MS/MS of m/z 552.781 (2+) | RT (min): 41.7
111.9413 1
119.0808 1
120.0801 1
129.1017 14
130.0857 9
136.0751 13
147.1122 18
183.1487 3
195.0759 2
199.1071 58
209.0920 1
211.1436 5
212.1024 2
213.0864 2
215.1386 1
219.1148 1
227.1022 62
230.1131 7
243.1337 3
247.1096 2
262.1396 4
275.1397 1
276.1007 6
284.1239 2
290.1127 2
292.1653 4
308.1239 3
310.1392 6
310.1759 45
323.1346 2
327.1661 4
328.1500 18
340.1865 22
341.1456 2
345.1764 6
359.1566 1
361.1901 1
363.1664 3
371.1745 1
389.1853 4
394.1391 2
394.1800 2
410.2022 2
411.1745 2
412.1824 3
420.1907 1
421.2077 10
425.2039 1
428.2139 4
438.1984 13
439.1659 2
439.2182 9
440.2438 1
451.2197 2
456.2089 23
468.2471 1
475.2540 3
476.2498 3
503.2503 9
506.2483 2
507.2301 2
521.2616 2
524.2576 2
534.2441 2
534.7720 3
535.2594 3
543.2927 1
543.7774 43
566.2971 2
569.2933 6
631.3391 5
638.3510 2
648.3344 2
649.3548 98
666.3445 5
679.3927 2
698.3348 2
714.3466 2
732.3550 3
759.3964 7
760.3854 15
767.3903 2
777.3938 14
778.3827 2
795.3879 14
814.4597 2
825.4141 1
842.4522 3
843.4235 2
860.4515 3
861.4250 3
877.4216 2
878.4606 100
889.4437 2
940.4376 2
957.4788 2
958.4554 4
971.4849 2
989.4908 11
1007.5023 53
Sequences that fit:
* PETQPLEYK - near certain, 99%
Mods: none; Calculated mass: 1103.5499 Da; Bonds covered: 7 of 8; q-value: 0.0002; Observed mass: 1103.547 Da; Peptide ends: one end was not made by the enzyme; Order taken from the database: P5-L6
Assigned peaks: 129.10 [y1-H2O] | 130.09 [y1-NH3] | 136.08 [Y immonium] | 147.11 [y1] | 183.15 [int PL-CO] | 199.11 [a2] | 209.09 [b2-H2O] | 211.14 [int PL] | 212.10 [int TQ-H2O] | 215.14 [int LE-CO] | 227.10 [b2] | 230.11 [int TQ] | 243.13 [int LE] | 292.17 [y2-H2O] | 310.14 [b3-H2O] | 310.18 [y2] | 327.17 [int TQP] | 328.15 [b3] | 340.19 [int PLE] | 341.15 [int ETQ-H2O] | 359.16 [int ETQ] | 421.21 [y3-H2O] | 428.21 [a4] | 438.20 [b4-H2O] | 439.22 [y3] | 456.21 [b4] | 468.25 [int QPLE] | 503.25 [int PLEY] | 543.78 [p-H2O²⁺] | 631.34 [y5-H2O] | 638.35 [a6] | 648.33 [b6-H2O] | 649.35 [y5] | 666.34 [b6] | 759.40 [y6-H2O] | 760.39 [y6-NH3] | 767.39 [a7] | 795.39 [b7] | 860.45 [y7-H2O] | 878.46 [y7] | 940.44 [b8-H2O] | 958.46 [b8] | 989.49 [y8-H2O] | 1007.50 [y8]

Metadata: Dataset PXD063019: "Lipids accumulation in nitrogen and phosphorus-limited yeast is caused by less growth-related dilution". Species in the dataset: Yarrowia lipolytica and Rhodotorula toruloides. Sample details: strain: IFO0880; material: cells; method: label-free data-dependent acquisition, Orbitrap Fusion Lumos. The enzyme used for digestion was trypsin. How were the ions fragmented? By HCD.